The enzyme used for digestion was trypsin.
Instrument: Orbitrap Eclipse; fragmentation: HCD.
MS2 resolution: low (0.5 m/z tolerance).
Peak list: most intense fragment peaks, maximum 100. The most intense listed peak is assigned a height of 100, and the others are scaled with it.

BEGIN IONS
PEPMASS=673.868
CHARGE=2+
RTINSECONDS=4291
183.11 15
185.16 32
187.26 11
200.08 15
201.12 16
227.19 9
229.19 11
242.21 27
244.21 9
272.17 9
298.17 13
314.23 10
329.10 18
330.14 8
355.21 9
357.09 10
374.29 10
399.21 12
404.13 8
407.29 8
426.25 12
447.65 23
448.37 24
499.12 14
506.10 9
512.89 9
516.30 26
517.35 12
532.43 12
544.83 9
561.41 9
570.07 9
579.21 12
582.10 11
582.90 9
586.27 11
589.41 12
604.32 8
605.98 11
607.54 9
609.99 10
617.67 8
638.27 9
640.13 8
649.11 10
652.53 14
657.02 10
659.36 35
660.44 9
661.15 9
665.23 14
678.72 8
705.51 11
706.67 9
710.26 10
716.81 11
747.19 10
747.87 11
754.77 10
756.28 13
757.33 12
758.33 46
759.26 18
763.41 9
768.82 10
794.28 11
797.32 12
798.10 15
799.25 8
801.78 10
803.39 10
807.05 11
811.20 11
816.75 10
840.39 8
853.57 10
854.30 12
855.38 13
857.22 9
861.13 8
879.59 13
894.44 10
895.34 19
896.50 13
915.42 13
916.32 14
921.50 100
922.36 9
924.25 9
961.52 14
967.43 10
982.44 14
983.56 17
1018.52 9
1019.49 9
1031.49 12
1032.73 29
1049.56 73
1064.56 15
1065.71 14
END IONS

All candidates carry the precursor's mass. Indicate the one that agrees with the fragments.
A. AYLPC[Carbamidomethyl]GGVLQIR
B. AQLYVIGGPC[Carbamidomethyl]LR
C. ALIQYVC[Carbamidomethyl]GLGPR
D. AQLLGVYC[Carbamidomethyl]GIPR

C = ALIQYVC[Carbamidomethyl]GLGPR. Number of matched b and y ions: 1 for A, 7 for B, 15 for C and 7 for D.

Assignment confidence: 99%
What each peak is:
185.16,b2
272.17,y2
298.17,b3
426.25,b4
561.41,a5
589.41,b5
659.36,y6
660.44,y6+i
758.33,y7
759.26,y7+i
921.50,y8
922.36,y8+i
1018.52,b9
1049.56,y9